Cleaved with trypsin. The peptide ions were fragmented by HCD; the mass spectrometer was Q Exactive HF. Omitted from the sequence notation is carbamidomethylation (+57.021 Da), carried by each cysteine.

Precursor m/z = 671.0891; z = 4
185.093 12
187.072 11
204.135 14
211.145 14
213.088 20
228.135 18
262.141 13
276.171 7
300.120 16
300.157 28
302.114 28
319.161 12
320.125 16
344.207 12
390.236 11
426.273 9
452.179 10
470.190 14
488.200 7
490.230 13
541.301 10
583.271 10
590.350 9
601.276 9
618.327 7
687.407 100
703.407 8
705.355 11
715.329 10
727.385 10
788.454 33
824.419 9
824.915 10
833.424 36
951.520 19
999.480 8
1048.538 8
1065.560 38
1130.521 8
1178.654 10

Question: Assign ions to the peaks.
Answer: y2 (262.141) | y3 (390.236) | y5 (590.350) | y6 (687.407) | y6^2 (344.207) | y7 (788.454) | y8 (951.520) | y9 (1065.560) | y10 (1178.654) | y13^2 (727.385) | y15^2 (833.424) | b3 (300.157) | b4 (490.230) | y9-17 (1048.538) | y15-18^2 (824.419) | y15-17^2 (824.915) | b9-17 (999.480) | int. PS (185.093) | int. GE (187.072) | int. PD (213.088) | int. IN (228.135) | int. PDS (300.120) | int. EW(+3.99)-18 (302.114) | int. EW(+3.99) (320.125) | int. PSLK (426.273) | int. PDSST (488.200) | int. PSLKD (541.301)

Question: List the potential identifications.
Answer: GLEW(+3.99)IGEINPDSSTINYTPSLKDK
P(correct): 90%

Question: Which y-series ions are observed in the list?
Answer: y2, y3, y5, y6, y7, y8, y9, y10, y13 and y15.

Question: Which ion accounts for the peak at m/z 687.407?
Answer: You are looking at y6 at m/z 687.407, which corresponds to the last 6 residues (PSLKDK), charge 1+.

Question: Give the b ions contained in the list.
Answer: b3 and b4.